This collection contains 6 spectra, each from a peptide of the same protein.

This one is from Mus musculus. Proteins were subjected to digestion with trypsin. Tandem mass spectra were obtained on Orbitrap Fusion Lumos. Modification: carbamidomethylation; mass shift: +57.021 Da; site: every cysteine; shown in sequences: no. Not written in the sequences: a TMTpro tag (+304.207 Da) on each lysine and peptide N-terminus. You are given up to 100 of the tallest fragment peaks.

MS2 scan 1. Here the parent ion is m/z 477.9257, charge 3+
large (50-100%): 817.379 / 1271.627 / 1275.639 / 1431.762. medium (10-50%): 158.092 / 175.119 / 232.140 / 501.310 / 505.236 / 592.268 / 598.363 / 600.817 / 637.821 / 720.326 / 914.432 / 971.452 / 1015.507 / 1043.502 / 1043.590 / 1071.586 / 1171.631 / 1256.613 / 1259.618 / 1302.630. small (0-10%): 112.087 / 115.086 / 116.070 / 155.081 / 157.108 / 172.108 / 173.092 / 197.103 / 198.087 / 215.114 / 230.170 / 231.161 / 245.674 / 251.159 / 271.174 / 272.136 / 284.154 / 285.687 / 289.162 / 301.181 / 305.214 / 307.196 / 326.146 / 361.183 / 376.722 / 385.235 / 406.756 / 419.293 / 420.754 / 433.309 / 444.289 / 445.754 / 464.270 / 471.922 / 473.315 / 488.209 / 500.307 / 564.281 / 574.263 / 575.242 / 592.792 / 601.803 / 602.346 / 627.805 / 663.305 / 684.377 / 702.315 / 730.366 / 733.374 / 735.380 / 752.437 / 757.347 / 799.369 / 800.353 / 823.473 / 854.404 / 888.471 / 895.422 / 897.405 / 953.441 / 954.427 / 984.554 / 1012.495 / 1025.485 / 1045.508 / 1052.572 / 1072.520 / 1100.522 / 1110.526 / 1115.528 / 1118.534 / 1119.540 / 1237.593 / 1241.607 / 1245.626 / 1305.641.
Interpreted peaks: Imm-R-NH3 (112.087), int(GP) (155.081), y1-H2O+ (157.108), y1-NH3+ (158.092), y1+ (175.119), y2-NH3+ (215.114), b1++ (231.161), y2+ (232.140), b2-NH3++ (251.159), tag ion (305.214), y3+ (361.183), b5-NH3++ (376.722), b5++ (385.235), b6++ (420.754), b7++ (464.270), precursor-H2O+++ (471.922), y5-NH3+ (488.209), b2-NH3+ (501.310), y5+ (505.236), y6-NH3+ (575.242), y6+ (592.268), b3-NH3+ (598.363), b10++ (600.817), y7+ (663.305), y8-H2O+ (702.315), y8+ (720.326), b5-NH3+ (752.437), y9-H2O+ (799.369), y9-NH3+ (800.353), y9+ (817.379), b6-NH3+ (823.473), y10-NH3+ (897.405), y10+ (914.432), y11-H2O+ (953.441), y11-NH3+ (954.427), y11+ (971.452), b8+ (984.554), a9+ (1043.590), b9+ (1071.586), precursor+ (1431.762)
Match: RGPPGASGSEGR (prob. 99%)

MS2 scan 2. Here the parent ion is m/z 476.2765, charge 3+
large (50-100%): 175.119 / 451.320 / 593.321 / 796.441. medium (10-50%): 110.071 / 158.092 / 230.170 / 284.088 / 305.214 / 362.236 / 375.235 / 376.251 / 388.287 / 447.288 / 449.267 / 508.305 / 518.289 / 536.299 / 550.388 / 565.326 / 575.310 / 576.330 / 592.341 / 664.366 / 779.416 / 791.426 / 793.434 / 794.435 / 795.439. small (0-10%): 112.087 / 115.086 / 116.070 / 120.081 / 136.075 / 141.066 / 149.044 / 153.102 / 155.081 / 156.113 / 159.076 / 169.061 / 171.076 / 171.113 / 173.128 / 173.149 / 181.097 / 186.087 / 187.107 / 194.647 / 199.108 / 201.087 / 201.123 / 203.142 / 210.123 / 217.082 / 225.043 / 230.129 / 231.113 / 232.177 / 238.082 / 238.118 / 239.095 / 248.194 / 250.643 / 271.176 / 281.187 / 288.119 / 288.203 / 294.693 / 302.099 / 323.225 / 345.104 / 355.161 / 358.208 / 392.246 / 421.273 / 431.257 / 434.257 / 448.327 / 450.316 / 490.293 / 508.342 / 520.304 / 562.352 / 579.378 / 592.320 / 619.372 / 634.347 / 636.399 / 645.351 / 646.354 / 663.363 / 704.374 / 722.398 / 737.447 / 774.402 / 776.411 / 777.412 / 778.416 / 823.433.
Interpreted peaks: tag ion (305.214), b1+ (362.236), a2+ (421.273), b2-H2O+ (431.257), b2+ (449.267), y1+ (451.320), a3+ (508.305), b3-H2O+ (518.289), b3+ (536.299), y2-NH3+ (562.352), a4+ (565.326), b4-H2O+ (575.310), y2+ (579.378), b4+ (593.321), y3-NH3+ (619.372), y3+ (636.399), y4+ (737.447), b6+ (791.426)
Match: GSSGPTGQK (prob. 99%)

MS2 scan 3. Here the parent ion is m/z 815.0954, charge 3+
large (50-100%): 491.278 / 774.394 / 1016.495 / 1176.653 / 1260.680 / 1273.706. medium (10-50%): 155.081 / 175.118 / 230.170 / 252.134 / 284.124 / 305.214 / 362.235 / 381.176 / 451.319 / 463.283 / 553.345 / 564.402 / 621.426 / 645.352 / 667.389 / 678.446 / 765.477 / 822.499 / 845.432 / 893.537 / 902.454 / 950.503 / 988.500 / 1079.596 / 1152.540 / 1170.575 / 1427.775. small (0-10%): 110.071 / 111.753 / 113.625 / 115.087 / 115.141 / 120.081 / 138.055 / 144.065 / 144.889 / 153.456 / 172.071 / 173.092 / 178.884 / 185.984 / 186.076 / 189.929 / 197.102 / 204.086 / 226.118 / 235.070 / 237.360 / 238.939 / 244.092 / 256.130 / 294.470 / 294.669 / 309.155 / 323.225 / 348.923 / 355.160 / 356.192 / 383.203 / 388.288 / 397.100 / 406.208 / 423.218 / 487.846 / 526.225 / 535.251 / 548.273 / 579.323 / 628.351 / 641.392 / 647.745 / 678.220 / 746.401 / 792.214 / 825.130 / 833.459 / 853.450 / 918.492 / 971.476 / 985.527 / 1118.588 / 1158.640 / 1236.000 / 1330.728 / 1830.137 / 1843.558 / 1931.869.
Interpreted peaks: int(PG) (155.081), int(GN) (172.071), int(PGP) (252.134), int(EPG) (284.124), tag ion (305.214), int(GPPG) (309.155), int(PGEA) (355.160), b1+ (362.235), int(PPGE) (381.176), int(PGPPG) (406.208), y1+ (451.319), a2+ (463.283), b2+ (491.278), int(PGEAGN) (526.225), int(PGPPGE) (535.251), y2+ (564.402), y3+ (621.426), y11-H2O++ (628.351), b4+ (645.352), y4+ (678.446), a5+ (746.401), y5+ (765.477), b5+ (774.394), y6+ (822.499), b6+ (845.432), y7+ (893.537), b7+ (902.454), a8+ (988.500), b8+ (1016.495), y9+ (1079.596), y10-H2O+ (1158.640), b10+ (1170.575), y10+ (1176.653), y11+ (1273.706), y12+ (1330.728), y13+ (1427.775)
Match: GEPGEAGNPGPPGEAGSGGLK (prob. 99%)

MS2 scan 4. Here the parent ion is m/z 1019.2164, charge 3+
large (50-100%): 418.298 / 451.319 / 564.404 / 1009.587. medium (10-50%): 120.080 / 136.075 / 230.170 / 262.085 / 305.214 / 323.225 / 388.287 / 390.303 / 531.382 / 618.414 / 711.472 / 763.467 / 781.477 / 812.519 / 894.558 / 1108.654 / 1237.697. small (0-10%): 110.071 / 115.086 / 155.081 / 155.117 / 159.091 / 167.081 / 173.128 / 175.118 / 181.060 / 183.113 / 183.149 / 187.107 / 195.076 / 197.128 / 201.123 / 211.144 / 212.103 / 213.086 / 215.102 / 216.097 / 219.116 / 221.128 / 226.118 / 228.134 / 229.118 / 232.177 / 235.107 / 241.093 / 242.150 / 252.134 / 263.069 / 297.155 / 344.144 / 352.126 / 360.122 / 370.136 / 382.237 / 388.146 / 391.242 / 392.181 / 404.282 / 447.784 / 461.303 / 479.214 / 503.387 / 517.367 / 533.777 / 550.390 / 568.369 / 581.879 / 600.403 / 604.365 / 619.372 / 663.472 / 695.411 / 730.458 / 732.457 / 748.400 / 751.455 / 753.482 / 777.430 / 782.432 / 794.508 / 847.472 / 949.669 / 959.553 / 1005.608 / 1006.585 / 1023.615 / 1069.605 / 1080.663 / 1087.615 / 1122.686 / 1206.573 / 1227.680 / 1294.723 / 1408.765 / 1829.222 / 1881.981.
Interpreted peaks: Imm-F (120.080), Imm-Y (136.075), int(LS-CO) (173.128), int(LS-H2O) (183.113), int(DV-CO) (187.107), int(LS) (201.123), int(DV) (215.102), int(IN) (228.134), int(LD) (229.118), int(NM[Oxidation]) (262.085), tag ion (305.214), int(DVE) (344.144), int(EGNS) (388.146), a1+ (390.303), int(YLD) (392.181), b1+ (418.298), y1+ (451.319), int(SYLD) (479.214), a2+ (503.387), b2+ (531.382), y2+ (564.404), b3-H2O+ (600.403), b3+ (618.414), y3+ (711.472), a4+ (753.482), b4-H2O+ (763.467), b4+ (781.477), y4-H2O+ (794.508), y4+ (812.519), b5+ (894.558), y5+ (959.553), b6+ (1009.587), y6-CH4SO+ (1023.615), y6-H2O+ (1069.605), a7+ (1080.663), y6+ (1087.615), b7+ (1108.654), y7-CH4SO+ (1122.686), b8+ (1237.697), b9+ (1294.723), b10+ (1408.765)
Match: LLSYLDVEGNSINM[Oxidation]VQM[Oxidation]TFLK (prob. 99%)

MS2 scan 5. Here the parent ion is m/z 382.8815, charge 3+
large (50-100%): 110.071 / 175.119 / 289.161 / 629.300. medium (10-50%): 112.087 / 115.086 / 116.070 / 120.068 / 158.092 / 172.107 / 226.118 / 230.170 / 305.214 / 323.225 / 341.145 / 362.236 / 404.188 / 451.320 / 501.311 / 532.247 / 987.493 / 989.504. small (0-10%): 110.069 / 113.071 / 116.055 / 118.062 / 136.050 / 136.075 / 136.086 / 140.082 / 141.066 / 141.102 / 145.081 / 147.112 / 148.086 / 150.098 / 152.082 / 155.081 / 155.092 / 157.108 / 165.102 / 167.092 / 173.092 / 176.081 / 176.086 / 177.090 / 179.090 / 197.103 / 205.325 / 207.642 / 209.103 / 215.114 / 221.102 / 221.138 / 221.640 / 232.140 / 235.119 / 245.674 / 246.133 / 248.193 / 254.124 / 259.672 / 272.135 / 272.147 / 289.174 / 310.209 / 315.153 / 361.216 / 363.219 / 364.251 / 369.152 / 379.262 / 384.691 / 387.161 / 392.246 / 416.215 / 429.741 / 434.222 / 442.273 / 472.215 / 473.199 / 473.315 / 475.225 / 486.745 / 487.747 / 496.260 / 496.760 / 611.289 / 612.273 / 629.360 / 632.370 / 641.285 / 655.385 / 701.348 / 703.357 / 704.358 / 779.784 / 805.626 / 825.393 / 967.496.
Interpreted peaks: Imm-R-NH3 (112.087), int(PG) (155.081), y1-H2O+ (157.108), y1-NH3+ (158.092), y1+ (175.119), y2-NH3+ (215.114), int(PGA) (226.118), y2+ (232.140), b2++ (259.672), y3-NH3+ (272.135), y3+ (289.161), tag ion (305.214), y7++ (315.153), int(PGAD) (341.145), b1+ (362.236), b5-H2O++ (363.219), y8-NH3++ (384.691), y4-NH3+ (387.161), y4+ (404.188), b6++ (429.741), y5+ (475.225), b2-NH3+ (501.311), y6+ (532.247), y7-H2O+ (611.289), y7-NH3+ (612.273), y7+ (629.300), b4-NH3+ (655.385)
Match: GRPGADGGR (prob. 99%)

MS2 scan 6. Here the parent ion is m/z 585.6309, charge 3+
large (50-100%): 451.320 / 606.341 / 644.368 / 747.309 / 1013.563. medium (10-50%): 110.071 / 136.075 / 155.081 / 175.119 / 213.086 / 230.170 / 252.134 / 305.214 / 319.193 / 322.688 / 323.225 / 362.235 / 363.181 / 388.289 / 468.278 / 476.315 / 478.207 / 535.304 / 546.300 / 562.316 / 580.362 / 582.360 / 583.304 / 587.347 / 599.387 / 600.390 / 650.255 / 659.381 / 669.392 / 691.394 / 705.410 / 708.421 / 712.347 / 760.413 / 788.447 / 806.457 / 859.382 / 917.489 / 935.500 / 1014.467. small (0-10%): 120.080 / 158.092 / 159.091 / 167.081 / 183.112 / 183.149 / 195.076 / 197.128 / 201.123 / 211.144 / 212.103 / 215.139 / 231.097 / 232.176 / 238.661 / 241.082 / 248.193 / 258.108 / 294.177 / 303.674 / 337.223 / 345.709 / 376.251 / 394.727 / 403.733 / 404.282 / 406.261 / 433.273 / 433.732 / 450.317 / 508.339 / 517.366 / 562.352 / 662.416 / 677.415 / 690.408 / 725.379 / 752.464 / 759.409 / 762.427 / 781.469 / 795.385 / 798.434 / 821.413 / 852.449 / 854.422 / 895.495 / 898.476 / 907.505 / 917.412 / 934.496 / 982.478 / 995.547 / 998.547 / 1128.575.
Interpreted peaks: y1-NH3+ (158.092), y1+ (175.119), y4-NH3++ (231.097), int(GPP) (252.134), tag ion (305.214), b1+ (362.235), y3+ (363.181), y4+ (478.207), b3+ (587.347), b4+ (644.368), y6+ (650.255), y7+ (747.309), b7+ (895.495), y9+ (917.412), y10+ (1014.467)
Match: GPQGPPGLPGDDGMR (prob. 99%)
Probable co-eluting peptide: TEAVTEIQEK (3+, m/z 586.00): y1+ (451.320), b2+ (535.304), y2+ (580.362), b3+ (606.341), b4+ (705.410), y3+ (708.421), b5+ (806.457), b6+ (935.500)

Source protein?
Collagen alpha-1(XI) chain (Col11a1, Q61245).